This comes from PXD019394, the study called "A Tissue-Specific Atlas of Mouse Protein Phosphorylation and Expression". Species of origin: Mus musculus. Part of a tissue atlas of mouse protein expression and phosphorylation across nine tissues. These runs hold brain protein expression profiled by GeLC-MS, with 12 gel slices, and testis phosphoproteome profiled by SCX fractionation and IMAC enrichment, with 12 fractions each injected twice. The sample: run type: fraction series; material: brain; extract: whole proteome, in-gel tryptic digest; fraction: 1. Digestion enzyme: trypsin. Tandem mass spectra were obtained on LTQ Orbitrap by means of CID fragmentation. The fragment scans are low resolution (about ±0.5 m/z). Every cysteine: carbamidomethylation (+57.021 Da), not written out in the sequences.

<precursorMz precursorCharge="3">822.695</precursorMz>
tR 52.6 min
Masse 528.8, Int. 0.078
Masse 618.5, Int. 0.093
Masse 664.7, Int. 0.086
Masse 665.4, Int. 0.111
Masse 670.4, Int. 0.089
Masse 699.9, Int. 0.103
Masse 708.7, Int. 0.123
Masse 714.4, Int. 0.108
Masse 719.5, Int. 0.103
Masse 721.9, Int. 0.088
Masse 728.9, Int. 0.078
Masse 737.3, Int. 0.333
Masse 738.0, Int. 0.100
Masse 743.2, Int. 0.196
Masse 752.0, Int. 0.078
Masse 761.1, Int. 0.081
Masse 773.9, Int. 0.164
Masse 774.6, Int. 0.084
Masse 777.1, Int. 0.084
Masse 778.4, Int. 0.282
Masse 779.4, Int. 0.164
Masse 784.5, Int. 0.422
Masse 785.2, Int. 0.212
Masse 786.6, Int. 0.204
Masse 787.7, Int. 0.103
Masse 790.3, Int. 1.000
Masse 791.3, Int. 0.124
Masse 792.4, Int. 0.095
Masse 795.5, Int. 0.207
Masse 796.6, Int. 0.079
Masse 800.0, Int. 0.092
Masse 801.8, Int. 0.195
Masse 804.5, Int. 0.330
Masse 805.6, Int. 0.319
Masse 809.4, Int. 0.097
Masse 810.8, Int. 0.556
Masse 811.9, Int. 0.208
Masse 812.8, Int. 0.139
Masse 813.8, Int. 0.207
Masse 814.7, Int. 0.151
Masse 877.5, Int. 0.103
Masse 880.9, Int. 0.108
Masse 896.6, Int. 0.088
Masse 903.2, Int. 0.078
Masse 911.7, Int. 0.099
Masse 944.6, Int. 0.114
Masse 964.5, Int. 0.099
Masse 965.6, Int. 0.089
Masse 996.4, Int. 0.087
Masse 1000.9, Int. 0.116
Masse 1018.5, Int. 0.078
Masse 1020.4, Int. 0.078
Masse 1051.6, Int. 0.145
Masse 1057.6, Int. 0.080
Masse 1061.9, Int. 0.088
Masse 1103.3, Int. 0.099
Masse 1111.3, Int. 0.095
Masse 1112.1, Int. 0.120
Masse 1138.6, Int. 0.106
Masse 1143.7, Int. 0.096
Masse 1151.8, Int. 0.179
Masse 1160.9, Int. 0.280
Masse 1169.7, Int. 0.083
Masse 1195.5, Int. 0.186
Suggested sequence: KVAELEEEQSQGSSSYS[+79.9663]DWVK - good, 90%
Mods: phosphorylation on S17 | Chemical formula: C102H157N26O43P | Share of listed intensity explained: 25% | Bonds covered: 11 of 20 | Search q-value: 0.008 | Organism: Mus musculus
Peak labels: b9++ at 528.8, b6+ at 670.4, b13++ at 708.7, y5+ at 714.4, b14++ at 752.0, p-H3PO4+++ at 790.3, b15++ at 795.5, y7+ at 964.5, y17++ at 1020.4, y8+ at 1051.6, b19-H3PO4++ at 1061.9, y9+ at 1138.6, b10+ at 1143.7, y20++ at 1169.7, y10+ at 1195.5